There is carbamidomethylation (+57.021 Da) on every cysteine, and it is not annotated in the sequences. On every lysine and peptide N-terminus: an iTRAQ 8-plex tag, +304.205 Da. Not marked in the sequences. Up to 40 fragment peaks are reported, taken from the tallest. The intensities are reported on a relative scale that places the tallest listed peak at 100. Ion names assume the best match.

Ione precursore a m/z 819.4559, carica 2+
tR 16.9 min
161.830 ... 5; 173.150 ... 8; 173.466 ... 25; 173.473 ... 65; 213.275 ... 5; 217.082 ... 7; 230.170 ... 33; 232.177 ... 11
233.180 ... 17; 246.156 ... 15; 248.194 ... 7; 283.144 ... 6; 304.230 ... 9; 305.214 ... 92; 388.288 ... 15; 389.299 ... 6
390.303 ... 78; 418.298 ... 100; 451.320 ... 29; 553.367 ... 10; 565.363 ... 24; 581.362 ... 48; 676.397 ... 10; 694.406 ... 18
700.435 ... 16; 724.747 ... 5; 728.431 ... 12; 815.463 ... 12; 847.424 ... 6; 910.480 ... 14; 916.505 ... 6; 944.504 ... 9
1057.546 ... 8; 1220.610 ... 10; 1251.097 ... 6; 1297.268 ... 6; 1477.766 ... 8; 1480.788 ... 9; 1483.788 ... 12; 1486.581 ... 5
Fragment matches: int. SE at 217.082; whole tag at 305.214; a1 at 390.303; b1 at 418.298; y1 at 451.320; a2 at 553.367; y2 at 565.363; b2 at 581.362; y3-H2O at 676.397; y3 at 694.406; a3 at 700.435; b3 at 728.431; b4 at 815.463; y5 at 910.480; a5 at 916.505; b5 at 944.504; y6 at 1057.546; y7 at 1220.610
Top hit: IYFSEENK (confident)
Mods: only the fixed ones | Theoretical neutral mass: 1636.8922 Da | Error: +3.1 ppm | Protein match: LSM1-LSM7 complex subunit LSM1 (LSM1, P47017) | Protein positions: 86-93 | Taxon: Saccharomyces cerevisiae

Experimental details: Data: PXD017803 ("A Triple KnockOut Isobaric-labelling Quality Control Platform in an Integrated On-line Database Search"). Sample origin: Saccharomyces cerevisiae. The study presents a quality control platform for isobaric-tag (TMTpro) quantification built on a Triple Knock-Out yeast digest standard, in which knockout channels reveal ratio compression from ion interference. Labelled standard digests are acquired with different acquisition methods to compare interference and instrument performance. Digest: trypsin. Spectra were acquired by HCD fragmentation.